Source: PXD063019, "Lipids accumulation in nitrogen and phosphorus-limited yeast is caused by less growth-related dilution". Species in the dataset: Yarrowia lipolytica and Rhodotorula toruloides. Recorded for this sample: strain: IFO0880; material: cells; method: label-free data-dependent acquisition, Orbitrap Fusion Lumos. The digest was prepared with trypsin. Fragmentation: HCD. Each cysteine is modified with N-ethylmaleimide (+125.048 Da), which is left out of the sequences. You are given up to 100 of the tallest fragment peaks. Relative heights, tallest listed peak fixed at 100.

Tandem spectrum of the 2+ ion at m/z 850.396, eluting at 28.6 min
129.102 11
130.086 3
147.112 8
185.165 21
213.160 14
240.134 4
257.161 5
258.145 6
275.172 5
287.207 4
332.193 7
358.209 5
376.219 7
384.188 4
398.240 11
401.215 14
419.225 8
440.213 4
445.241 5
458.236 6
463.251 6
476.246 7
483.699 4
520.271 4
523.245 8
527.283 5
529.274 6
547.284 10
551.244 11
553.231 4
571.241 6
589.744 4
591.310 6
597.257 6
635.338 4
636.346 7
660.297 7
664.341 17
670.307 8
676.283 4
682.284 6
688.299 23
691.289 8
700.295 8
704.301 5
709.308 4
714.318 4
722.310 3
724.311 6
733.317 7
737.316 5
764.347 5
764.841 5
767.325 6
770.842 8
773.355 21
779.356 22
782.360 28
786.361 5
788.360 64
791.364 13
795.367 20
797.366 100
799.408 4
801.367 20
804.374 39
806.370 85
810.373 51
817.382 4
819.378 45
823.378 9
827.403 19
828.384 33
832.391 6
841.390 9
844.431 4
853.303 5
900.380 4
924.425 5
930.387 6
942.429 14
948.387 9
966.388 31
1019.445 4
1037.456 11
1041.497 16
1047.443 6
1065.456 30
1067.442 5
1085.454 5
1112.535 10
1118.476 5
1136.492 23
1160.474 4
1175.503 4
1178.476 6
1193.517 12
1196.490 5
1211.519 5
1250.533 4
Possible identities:
1. IVGQEHYDVATSTQK plus an aluminium ion in place of three protons (+23.958 Da), site not determined (confidence 0.90)
Fragment ions:
| m/z | ion |
|---|---|
| 810.37 | b7-NH3 |
| 966.39 | b8 |
| 1065.46 | b9 |
| 1136.49 | b10 |
| 185.17 | a2 |
| 827.40 | b7 |
| 664.34 | b6 |
| 213.16 | b2 |
| 129.10 | y1-H2O |
| 1037.46 | a9 |
| 398.24 | b4 |
| 948.39 | b8-H2O |
| 841.39 | precursor-H2O(2+) |
| 147.11 | y1 |
| 376.22 | y3 |
| 636.35 | a6 |
| 463.25 | y4 |
| 1047.44 | b9-H2O |
| 258.15 | y2-NH3 |
| 527.28 | b5 |
| 257.16 | y2-H2O |
| 275.17 | y2 |
| 1118.48 | b10-H2O |
| 358.21 | y3-H2O |
| 445.24 | y4-H2O |
| 483.70 | b8(2+) |
| 799.41 | a7 |
| 635.34 | y6 |
| 130.09 | y1-NH3 |